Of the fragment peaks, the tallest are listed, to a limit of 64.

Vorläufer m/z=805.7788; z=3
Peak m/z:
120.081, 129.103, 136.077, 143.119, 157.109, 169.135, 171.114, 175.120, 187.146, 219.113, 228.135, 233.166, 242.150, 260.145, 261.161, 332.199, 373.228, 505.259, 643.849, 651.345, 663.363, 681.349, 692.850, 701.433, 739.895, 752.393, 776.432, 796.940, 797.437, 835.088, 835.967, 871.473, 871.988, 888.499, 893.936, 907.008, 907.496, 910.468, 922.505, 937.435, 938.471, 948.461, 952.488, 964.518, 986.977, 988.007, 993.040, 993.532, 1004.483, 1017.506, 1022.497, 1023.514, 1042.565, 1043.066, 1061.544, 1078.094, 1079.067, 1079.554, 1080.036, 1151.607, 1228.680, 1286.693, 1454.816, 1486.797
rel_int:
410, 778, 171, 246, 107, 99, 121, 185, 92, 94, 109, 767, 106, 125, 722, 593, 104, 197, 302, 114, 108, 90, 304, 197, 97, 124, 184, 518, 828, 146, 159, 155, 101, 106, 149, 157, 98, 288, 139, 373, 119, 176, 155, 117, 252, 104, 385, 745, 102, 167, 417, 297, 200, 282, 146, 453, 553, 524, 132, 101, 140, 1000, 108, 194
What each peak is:
175.12	y1+ +R
505.26	y4+ +MQA
948.46	y9+
1061.54	y10+ +L
1286.69	y12+ +PK
643.85	y12++
1486.80	y14+ +TV
835.97	y16++ +AL
907.01	y18++ +AA
964.52	y19++ +D
993.04	y20++ +G
1042.57	y21++ +V
1078.09	y22++ +A
1151.61	y23++ +F
261.16	b2+ +IF
332.20	b3+ +A
157.11	y1-H2O+
233.17	a2+
228.14	internal AVG
120.08	immonium F
1043.07	y21++ isotope
Likeliest peptide: IFAVGDAAALTVPKLGTLGDMQAR
Match probability: 0.99
PTMs: none; Molecular formula: C107H179N29O32S; Calculated monoisotopic mass: 2414.2992 Da; Intensity explained: 41%; Bond coverage: 13 of 23; From protein: FAD-dependent pyridine nucleotide-disulfide oxidoreductase (DEACI_0789, A0A8S0WHM5); Protein positions: 309-332; Species: Acididesulfobacillus acetoxydans; Precursor neutral mass: 2414.315 Da; Order taken from the database: A9-L10, T11-V12, P13-K14, G16-D20, M21-A23

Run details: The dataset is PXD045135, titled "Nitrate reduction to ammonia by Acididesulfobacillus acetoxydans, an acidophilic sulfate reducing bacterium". Biological source: Acididesulfobacillus acetoxydans. Experimental condition: strain: DSM 29876; material: cells; medium: anoxic basal medium with glycerol and yeast extract; time: mid-exponential phase; treatment: sulfate as electron acceptor (20 mM sulfate). Peptides were generated by digestion with trypsin. The instrument in this experiment was Orbitrap Exploris 480; ions were fragmented by HCD.